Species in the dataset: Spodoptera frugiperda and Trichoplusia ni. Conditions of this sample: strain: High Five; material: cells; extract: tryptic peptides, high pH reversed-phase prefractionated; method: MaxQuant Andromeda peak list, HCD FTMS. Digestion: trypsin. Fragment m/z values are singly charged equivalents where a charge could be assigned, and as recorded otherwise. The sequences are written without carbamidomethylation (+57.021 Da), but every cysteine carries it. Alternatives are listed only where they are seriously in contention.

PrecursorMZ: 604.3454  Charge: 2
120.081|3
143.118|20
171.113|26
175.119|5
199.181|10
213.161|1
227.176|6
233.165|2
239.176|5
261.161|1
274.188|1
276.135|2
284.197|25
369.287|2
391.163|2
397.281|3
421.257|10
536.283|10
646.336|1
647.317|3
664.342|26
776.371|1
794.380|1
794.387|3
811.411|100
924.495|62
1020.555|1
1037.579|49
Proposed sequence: AVLLFQDFVR
Certainty: near certain
Elemental formula: C58H90N14O14
Bond coverage: 8 of 9
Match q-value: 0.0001
From protein: tRNA (uracil(54)-C(5))-methyltransferase (LOC113501986, A0A7E5WEK1)
Residues: 268-277
Taxon: Trichoplusia ni
Order not shown by the fragments: A1-V2
Explained peaks:
120.08	imm. F
143.12	a2
171.11	b2
175.12	y1
199.18	LL-CO internal
213.16	VL internal
227.18	LL internal
233.17	LF-CO internal
261.16	LF internal
274.19	y2
276.14	FQ internal
284.20	b3
369.29	a4
391.16	FQD internal
397.28	b4
421.26	y3
536.28	y4
646.34	y5-H2O
647.32	y5-NH3
664.34	y5
794.38	y6-NH3
811.41	y6
924.50	y7
1020.56	y8-NH3
1037.58	y8